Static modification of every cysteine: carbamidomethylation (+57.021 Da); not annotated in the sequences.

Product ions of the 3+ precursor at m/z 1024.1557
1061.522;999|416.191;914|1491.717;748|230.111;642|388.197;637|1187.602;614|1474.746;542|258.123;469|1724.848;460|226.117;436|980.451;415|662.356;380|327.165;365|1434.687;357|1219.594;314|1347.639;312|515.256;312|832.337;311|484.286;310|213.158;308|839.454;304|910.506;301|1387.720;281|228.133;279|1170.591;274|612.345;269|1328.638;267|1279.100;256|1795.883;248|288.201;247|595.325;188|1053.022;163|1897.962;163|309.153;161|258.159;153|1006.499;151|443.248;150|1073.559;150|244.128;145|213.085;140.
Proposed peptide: SAAWVGDFDPQTASYSSINYANIQHSLK
Posterior probability: 0.90
Mods: none; Elemental formula: C137H200N36O45; Monoisotopic mass: 3069.4468 Da; Bond coverage: 14 of 27; Protein match: Glycoside hydrolase family 5 domain-containing protein (PHATRDRAFT_1372, B7GA46); Position in protein: 130-157; Species: Phaeodactylum tricornutum; Neutral mass: 3069.445 Da
Fragment annotation: {"y19^2": 1061.522, "b4": 416.191, "b3": 230.111, "a4": 388.197, "y10": 1187.602, "y13": 1474.746, "AW internal": 258.123, "y15": 1724.848, "PQ internal": 226.117, "PQT internal": 327.165, "b5": 515.256, "y4": 484.286, "y7": 839.454, "y8": 910.506, "y12": 1387.720, "IN internal": 228.133, "y10-NH3": 1170.591, "y5": 612.345, "y16": 1795.883, "y5-NH3": 595.325, "y19-NH3^2": 1053.022, "PQT-H2O internal": 309.153, "y9": 1073.559, "DP internal": 213.085}

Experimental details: Sample organism: Phaeodactylum tricornutum. Sample details: material: cells. Enzymatic digestion was performed using trypsin. Spectra from Q Exactive Plus.